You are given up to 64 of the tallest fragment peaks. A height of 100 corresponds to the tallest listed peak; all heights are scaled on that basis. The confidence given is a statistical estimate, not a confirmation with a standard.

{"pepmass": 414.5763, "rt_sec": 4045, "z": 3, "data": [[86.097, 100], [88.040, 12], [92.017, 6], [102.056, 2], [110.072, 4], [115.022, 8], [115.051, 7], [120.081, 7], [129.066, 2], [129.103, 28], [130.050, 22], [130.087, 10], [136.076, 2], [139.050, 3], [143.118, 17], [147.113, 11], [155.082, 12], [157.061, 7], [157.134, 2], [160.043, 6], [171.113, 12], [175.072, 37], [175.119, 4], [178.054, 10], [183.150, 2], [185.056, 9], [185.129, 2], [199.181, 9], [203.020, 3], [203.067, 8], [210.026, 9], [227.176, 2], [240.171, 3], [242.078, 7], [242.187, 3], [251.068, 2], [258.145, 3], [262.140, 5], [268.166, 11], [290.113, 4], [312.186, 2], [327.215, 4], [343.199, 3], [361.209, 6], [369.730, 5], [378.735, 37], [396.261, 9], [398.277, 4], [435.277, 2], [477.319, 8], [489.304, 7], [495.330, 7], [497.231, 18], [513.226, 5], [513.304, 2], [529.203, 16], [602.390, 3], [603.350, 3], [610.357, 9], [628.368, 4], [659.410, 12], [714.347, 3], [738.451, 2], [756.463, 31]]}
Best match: ESGVLPGIKVDK, 0.99
Mods: none
Precursor error: +3.5 ppm
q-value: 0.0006
Order taken from the database: E1-V4
Annotation: 86.097 (L/I immonium), 88.040 (D immonium), 102.056 (a1), 129.103 (y1-H2O), 130.087 (y1-NH3), 147.113 (y1), 262.140 (y2), 268.166 (internal-LPG), 343.199 (y3-H2O), 361.209 (y3), 369.730 (y7-H2O^2), 378.735 (y7^2), 396.261 (internal-PGIK), 398.277 (internal-GIKV), 435.277 (y8^2), 489.304 (y4), 495.330 (internal-PGIKV), 602.390 (y5), 610.357 (internal-PGIKVD), 659.410 (y6), 738.451 (y7-H2O), 756.463 (y7)

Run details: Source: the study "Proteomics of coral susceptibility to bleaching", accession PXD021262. The sample: organism: Montipora capitata; material: coral tissue and skeletal matrix. The digestion used trypsin. The instrument was Q Exactive, and the fragmentation method was HCD.